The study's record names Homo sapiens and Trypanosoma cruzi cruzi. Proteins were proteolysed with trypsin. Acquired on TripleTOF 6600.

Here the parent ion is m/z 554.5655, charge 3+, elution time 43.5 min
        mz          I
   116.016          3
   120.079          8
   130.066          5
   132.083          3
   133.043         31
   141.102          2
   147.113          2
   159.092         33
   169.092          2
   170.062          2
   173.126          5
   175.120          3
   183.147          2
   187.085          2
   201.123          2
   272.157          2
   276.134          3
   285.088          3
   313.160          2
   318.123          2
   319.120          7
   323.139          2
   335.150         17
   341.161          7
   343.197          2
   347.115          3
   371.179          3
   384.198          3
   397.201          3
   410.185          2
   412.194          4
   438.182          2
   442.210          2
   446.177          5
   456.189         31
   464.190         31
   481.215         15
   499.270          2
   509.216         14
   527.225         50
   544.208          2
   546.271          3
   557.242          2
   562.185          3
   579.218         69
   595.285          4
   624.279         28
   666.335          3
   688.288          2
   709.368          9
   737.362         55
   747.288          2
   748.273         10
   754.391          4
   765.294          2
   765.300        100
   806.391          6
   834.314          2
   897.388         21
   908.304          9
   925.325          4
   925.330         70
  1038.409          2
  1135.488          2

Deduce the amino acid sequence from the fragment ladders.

The precursor is at m/z 554.5655, its charge is 3+, and its neutral mass is 1660.675 Da.

y-ion ladder, read starting at the C-terminus, from H2O plus a proton (19.018):
y1 175.120: +156.102 = R
y2 335.150: +160.030 = C(+57.02)
y3 464.190: +129.040 = E
y4 579.218: +115.028 = D
y5 765.300: +186.082 = W
y6 925.330: +160.030 = C(+57.02)
y7 1038.409: +113.079 = L/I
Subtracting the last y ion from MH+: 623.27 = a stretch of undetermined residues

In the b series, reading runs from the N-terminus and begins at a proton (1.007):
b 412.194: +411.187 = a stretch of undetermined residues
b 527.225: +115.031 = D
b 624.279: +97.054 = P
b 737.362: +113.083 = L/I
b 897.388: +160.026 = C(+57.02)

Sequence with mass gaps: [411.187 Da]DPLC[Carbamidomethyl]WDEC[Carbamidomethyl]R. Mass does not tell L from I, so L stands for either.

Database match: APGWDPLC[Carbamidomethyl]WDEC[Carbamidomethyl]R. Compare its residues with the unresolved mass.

Gap 411.187 -> APGW (411.191)
Its calculated mass is 1660.676 Da, and the precursor gives 1660.675.

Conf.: near certain, 98%
What each peak is:
y5 765.300
y6 925.330
y4 579.218
b7 737.362
b5 527.225
imm W 159.092
internal PGWD 456.189
imm C(cam) 133.043
y3 464.190
b6 624.279
b8 897.388
y2 335.150
b5-H2O 509.216
y5-NH3 748.273
y6-NH3 908.304
a7 709.368
internal PGW 341.161
internal C[Carbamidomethyl]W-CO 319.120
y3-H2O 446.177
b4 412.194
internal C[Carbamidomethyl]W 347.115
y1 175.120
y4-NH3 562.185
y7 1038.409
a2 141.102
y11^2 747.288
y8 1135.488
y2-NH3 318.123